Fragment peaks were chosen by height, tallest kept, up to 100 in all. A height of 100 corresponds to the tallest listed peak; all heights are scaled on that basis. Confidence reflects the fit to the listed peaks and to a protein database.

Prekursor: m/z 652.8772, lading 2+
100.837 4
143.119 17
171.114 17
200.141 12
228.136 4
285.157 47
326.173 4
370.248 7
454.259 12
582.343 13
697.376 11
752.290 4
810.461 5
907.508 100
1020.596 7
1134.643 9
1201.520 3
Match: GINLPIDIFFR 99%
Formula: C63H97N15O15; Calculated monoisotopic mass: 1303.7289 Da; Intensity explained: 93%; Bonds covered: 6 of 10; Protein match: Chemotaxis protein CheR (C3Y92_04150, A0A4P6HIU2); Location: 111-121
Peak annotations:
582.343: y(4)
697.376: y(5)
810.461: y(6)
907.508: y(7)
454.259: y(7)(2+)
1020.596: y(8)
1134.643: y(9)
171.114: b(2)
285.157: b(3)
143.119: a(2)
200.141: int(IN-CO)
228.136: int(IN)
326.173: int(PID)

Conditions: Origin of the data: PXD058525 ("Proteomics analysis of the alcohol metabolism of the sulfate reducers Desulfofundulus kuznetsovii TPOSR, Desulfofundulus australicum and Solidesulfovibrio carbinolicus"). Experimental condition: material: cells; genotype: wild type; treatment: electron donor: methanol; dose: 20 mM; medium: sulfate basal medium with cobalt and vitamin B12; time: mid-exponential phase. Protein digestion was performed with trypsin. Instrument: Orbitrap Exploris 480; fragmentation: HCD.